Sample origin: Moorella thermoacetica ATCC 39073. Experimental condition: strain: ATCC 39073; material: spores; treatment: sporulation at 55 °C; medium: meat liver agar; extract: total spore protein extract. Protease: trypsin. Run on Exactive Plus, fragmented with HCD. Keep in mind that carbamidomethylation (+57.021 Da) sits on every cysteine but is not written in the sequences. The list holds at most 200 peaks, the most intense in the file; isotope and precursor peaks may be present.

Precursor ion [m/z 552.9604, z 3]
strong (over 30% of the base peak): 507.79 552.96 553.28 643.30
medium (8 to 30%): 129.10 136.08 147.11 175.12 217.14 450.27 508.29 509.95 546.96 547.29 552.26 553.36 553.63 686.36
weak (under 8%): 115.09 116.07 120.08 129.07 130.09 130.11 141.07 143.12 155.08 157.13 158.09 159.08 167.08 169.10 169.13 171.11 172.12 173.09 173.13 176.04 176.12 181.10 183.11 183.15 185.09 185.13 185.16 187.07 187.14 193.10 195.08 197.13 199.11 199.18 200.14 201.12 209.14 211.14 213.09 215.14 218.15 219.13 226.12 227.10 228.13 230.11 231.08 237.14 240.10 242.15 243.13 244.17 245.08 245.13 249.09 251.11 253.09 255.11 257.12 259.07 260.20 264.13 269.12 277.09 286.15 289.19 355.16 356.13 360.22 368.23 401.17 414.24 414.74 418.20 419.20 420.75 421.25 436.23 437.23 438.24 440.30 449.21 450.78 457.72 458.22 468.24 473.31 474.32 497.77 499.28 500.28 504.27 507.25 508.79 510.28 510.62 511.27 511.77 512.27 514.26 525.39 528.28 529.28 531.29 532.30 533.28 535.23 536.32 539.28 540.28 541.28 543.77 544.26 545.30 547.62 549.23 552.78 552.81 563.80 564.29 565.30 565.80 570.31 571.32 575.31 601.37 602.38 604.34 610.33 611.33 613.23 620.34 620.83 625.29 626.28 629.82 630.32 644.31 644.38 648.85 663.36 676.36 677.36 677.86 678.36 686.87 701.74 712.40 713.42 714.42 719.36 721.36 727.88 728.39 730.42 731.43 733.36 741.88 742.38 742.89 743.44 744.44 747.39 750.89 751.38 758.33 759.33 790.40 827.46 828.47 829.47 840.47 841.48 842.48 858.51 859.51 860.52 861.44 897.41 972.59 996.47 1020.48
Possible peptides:
1. ERLEDDRVLLGGER	firm
Modifications: none; Chemical formula: C68H117N23O25; Theoretical neutral mass: 1655.8591 Da; Explained intensity: 50%; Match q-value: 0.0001; Observed mass: 1655.859 Da
Marked peaks: 552.96 is p+++ | 507.79 is y9++ | 643.30 is b5 | 508.29 is y9++ 13C | 175.12 is y1 | 450.27 is y8++ | 546.96 is p-H2O+++ | 509.95 is y13+++ | 547.29 is p-H2O+++ 13C | 686.36 is y12++ | 418.20 is y4 | 531.29 is y5 | 741.88 is b13++ | 510.28 is y13+++ 13C | 644.31 is b5 13C | 450.78 is y8++ 13C | 758.33 is b6 | 743.44 is y7 | 686.87 is y12++ 13C | 508.79 is y9++ 13C2 | 143.12 is internal-LG-CO | 457.72 is b7++ | 547.62 is p-H2O+++ 13C2 | 565.30 is y10++ | 269.12 is b2-NH3 | 158.09 is y1-NH3 | 677.36 is b12++ | 629.82 is y11++ | 742.38 is b13++ 13C | 514.26 is y5-NH3 | 215.14 is internal-LE-CO | 625.29 is b5-H2O | 528.28 is b4 | 171.11 is internal-LG | 510.62 is y13+++ 13C2 | 897.41 is b7-NH3 | 630.32 is y11++ 13C | 286.15 is b2 | 677.86 is b12++ 13C | 532.30 is y5 13C | 620.34 is b10++ | 996.47 is b8-NH3 | 564.29 is b9++ 13C | 565.80 is y10++ 13C | 563.80 is b9++ | 759.33 is b6 13C | 187.07 is internal-GE | 401.17 is y4-NH3 | 626.28 is b5-NH3 | 458.22 is b7++ 13C | 648.85 is b11++ | 243.13 is internal-LE | 228.13 is internal-LGG | 159.08 is internal-GE-CO | 744.44 is y7 13C | 176.12 is y1 13C | 733.36 is b13-NH3++ | 181.10 is y3++ | 742.89 is b13++ 13C2 | 678.36 is b12++ 13C2 | 507.25 is b8++ | 449.21 is b7-NH3++ | 245.08 is internal-ED